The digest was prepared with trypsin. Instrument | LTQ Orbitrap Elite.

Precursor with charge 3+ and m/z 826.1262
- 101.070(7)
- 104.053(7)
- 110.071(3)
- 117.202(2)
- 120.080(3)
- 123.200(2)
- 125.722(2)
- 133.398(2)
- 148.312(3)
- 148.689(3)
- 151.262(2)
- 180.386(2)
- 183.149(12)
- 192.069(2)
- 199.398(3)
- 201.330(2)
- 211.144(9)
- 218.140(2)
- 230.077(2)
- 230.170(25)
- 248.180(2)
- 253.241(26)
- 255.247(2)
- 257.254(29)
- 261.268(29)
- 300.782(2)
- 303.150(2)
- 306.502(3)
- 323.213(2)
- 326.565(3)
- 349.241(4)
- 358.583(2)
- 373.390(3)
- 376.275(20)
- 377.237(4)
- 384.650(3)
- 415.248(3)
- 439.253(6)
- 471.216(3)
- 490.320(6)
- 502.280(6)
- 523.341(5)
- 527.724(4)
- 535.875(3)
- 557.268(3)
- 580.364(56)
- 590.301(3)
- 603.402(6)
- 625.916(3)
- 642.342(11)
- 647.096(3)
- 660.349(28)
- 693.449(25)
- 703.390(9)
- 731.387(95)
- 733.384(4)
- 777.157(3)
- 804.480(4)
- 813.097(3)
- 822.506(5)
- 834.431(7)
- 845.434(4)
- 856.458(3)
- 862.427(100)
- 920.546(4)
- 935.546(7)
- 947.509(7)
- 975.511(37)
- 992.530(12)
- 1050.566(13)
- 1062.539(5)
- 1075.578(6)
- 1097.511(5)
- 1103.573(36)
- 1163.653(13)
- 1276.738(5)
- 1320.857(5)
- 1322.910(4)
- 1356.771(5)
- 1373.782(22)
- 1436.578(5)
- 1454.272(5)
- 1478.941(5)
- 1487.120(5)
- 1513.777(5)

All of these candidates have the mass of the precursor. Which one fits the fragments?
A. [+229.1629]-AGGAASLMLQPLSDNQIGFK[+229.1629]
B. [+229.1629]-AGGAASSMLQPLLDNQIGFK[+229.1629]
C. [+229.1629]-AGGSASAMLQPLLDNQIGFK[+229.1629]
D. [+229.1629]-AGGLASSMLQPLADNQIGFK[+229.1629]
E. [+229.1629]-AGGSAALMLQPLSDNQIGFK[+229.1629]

It is C, [+229.1629]-AGGSASAMLQPLLDNQIGFK[+229.1629].

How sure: near certain, 99%
Assignments:
101.07	Imm-Q
104.05	Imm-M
120.08	Imm-F
183.15	int PL-CO
211.14	int PL
230.08	int DN
230.17	cleaved tag
376.28	y1+
415.25	b3+
439.25	int PLLD
471.22	int LDNQ
502.28	b4+
523.34	y2+
580.36	y3+
642.34	b6-H2O+
660.35	b6+
693.45	y4+
703.39	a7+
731.39	b7+
804.48	y5-NH3+
834.43	a8+
862.43	b8+
935.55	y6+
947.51	a9+
975.51	b9+
1050.57	y7+
1075.58	a10+
1103.57	b10+
1163.65	y8+
1276.74	y9+
1356.77	y10-NH3+
1373.78	y10+